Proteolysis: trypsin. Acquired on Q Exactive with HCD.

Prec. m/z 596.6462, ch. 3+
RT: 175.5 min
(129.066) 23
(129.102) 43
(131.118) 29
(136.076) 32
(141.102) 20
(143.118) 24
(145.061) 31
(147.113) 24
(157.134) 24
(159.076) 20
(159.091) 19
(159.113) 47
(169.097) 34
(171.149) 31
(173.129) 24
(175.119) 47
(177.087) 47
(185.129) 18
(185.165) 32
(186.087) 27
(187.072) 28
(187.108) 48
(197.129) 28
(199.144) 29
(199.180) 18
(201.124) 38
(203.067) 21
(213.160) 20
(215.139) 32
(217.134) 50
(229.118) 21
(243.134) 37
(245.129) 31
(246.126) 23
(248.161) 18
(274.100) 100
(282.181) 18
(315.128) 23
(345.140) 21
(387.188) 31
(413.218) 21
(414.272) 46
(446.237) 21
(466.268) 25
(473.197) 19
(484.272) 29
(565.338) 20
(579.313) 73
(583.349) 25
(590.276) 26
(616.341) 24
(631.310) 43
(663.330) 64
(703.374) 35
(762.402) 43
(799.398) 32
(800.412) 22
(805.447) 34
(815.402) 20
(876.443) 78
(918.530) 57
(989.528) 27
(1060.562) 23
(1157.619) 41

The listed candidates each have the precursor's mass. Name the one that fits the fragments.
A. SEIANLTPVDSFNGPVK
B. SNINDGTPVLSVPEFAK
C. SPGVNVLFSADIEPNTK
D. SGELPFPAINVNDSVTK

Candidate D, SGELPFPAINVNDSVTK. Matching the b and y ions to the spectrum gives 1 for A, 1 for B, 2 for C and 13 for D.

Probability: 99%
Ions assigned: y8 = 876.443; y11++ = 579.313; y6 = 663.330; y1-H2O = 129.102; b6 = 631.310; y7 = 762.402; y11 = 1157.619; b8 = 799.398; b2 = 145.061; b4 = 387.188; y9 = 989.528; y1 = 147.113; y10 = 1060.562; internal PFPA = 413.218; y2 = 248.161; internal PAI = 282.181